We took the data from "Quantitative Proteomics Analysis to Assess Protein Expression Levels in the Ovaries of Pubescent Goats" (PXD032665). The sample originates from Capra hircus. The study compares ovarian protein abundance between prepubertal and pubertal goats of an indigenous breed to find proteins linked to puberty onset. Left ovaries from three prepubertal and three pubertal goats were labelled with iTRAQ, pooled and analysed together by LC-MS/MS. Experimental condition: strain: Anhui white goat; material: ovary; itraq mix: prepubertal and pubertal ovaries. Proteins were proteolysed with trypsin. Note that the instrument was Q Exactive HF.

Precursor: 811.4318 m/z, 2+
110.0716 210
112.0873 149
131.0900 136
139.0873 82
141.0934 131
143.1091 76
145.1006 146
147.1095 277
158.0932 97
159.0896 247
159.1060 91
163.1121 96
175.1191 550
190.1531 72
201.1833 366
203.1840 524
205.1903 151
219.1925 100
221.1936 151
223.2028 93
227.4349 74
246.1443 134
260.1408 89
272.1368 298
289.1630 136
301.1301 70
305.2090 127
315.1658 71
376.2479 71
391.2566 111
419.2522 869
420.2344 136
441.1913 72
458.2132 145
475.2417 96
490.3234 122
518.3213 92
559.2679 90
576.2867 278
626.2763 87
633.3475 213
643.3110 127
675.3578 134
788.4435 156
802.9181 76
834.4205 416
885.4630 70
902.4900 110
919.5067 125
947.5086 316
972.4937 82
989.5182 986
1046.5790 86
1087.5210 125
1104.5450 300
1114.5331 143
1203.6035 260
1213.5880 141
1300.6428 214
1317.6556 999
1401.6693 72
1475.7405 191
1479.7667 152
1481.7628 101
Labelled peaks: 112.0873 [Imm-R-NH3], 158.0932 [y1-NH3], 159.0896 [Imm-W], 175.1191 [y1], 272.1368 [y2-NH3], 289.1630 [y2], 301.1301 [int WN], 315.1658 [int SNL], 391.2566 [a1], 419.2522 [b1], 458.2132 [y3-NH3], 475.2417 [y3], 490.3234 [a2], 518.3213 [b2], 559.2679 [y4-NH3], 576.2867 [y4], 633.3475 [b3], 675.3578 [y5], 788.4435 [y6], 802.9181 [precursor-NH3 2+], 834.4205 [b5], 885.4630 [y7-NH3], 902.4900 [y7], 947.5086 [b6], 972.4937 [y8-NH3], 989.5182 [y8], 1046.5790 [b7], 1087.5210 [y9-NH3], 1104.5450 [y9], 1203.6035 [y10]
Likeliest peptide: (+304.21)-NVDSNLVTWNR (0.99)
Modifications: an iTRAQ 8-plex tag on the N-terminus
Chemical formula: C63[13C]7H112N21[15N]O22
Theoretical neutral mass: 1620.8527 Da
Mass error: -2.2 ppm
Explained intensity: 54%
Cleavages seen: 10 of 10
Neutral mass: 1620.849 Da
Order not fixed by the main ion series: none